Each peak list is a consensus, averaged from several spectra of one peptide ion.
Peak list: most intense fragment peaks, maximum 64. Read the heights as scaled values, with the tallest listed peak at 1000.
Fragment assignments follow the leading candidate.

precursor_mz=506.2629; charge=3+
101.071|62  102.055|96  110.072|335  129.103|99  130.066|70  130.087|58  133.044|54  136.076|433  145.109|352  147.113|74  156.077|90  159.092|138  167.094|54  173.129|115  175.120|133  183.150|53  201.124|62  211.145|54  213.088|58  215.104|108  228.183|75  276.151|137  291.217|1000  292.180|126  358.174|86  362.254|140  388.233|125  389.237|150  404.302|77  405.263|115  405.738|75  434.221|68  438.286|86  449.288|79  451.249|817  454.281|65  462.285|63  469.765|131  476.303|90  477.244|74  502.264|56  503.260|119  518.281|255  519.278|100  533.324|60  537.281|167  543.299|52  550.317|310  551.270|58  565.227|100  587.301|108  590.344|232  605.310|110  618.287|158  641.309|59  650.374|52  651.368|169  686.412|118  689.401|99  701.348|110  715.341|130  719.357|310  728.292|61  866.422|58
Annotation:
291.217	y1
451.249	y2
145.109	intact tag
719.357	b5
550.317	y3
518.281	b3
651.368	y4
389.237	b2
276.151	b1
701.348	b5-H2O
605.310	b4
587.301	b4-H2O
519.278	b3+i
102.055	E immonium
434.221	y2-NH3
866.422	b6
133.044	C(cam) immonium
Possible sequences:
- (itraq4)-MLESNFTVC(cam)K(itraq4) (confidence 99%)
Modifications: an iTRAQ 4-plex tag on the N-terminus, carbamidomethylation on C9 and an iTRAQ 4-plex tag on K10; Chemical formula: C60[13C]6H109N15[15N]2O19S2; Monoisotopic mass: 1515.7669 Da; Share of listed intensity explained: 46%; Order not fixed by the main ion series: none

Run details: Sample organism: Plasmodium falciparum. Fragmentation: HCD.